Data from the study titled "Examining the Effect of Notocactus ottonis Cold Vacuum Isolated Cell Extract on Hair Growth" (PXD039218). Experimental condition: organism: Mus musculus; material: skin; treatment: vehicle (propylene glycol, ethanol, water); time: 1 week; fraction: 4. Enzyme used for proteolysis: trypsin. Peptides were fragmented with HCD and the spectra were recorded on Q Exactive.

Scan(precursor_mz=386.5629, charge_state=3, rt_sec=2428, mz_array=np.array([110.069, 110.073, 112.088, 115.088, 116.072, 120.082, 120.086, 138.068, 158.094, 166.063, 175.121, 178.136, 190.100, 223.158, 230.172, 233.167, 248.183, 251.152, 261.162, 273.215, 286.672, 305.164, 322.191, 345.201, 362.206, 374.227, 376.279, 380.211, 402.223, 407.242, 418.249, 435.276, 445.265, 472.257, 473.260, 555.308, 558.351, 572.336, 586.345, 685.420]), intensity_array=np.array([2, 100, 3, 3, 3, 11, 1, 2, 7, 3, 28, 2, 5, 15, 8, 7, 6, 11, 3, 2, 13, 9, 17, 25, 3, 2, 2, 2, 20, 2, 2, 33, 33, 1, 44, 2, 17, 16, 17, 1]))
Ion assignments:
* 175.121 = y1
* 418.249 = y3
* 572.336 = y5
* 286.672 = y5++
* 685.420 = y6
* 473.260 = b3
* 586.345 = b4
* 158.094 = y1-NH3
* 555.308 = y5-NH3
* 445.265 = a3
* 558.351 = a4
* 112.088 = immonium R-NH3
* 230.172 = whole tag
Candidate: [+229.1629]-GGELPGSRR 90%
Modifications: a TMT 6/10/11-plex tag on the N-terminus
Formula: C45[13C]4H85N16[15N]O15
Calculated monoisotopic mass: 1156.6516 Da
Precursor mass error: +13.2 ppm
Observed mass: 1156.667 Da
Order not shown by the fragments: G1-E3, P5-G6, S7-R8